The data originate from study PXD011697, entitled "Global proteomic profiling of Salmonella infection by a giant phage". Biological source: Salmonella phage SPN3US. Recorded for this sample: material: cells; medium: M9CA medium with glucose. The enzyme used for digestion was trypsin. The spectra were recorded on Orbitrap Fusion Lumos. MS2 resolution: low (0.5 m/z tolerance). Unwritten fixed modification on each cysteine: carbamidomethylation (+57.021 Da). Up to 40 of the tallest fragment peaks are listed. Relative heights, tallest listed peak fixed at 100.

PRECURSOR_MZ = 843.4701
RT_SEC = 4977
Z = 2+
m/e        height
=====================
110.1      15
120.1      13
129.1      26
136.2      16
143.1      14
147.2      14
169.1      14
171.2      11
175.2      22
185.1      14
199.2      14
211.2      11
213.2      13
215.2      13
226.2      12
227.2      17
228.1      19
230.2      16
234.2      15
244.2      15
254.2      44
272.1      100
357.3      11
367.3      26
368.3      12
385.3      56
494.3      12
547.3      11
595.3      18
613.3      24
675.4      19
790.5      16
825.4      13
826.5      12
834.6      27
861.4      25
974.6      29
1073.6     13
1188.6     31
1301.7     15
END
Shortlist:
#1 (ac)-TQLIDVIADKAELSK (confidence 85%)
Precursor error: +0.6 ppm; Bonds covered: 11 of 14; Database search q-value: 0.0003; Measured neutral mass: 1684.926 Da; Order taken from the database: T1-Q2, A11-L13
Assignments:
272.1  b2
385.3  b3
254.2  b2-H2O
1188.6  y11
974.6  y9
834.6  parent-H2O(2+)
367.3  b3-H2O
129.1  y1-H2O
861.4  y8
613.3  b5
675.4  y6
595.3  b5-H2O
790.5  y7
244.2  a2
234.2  y2
1301.7  y12
147.2  y1
825.4  b7
1073.6  y10
547.3  y5
357.3  a3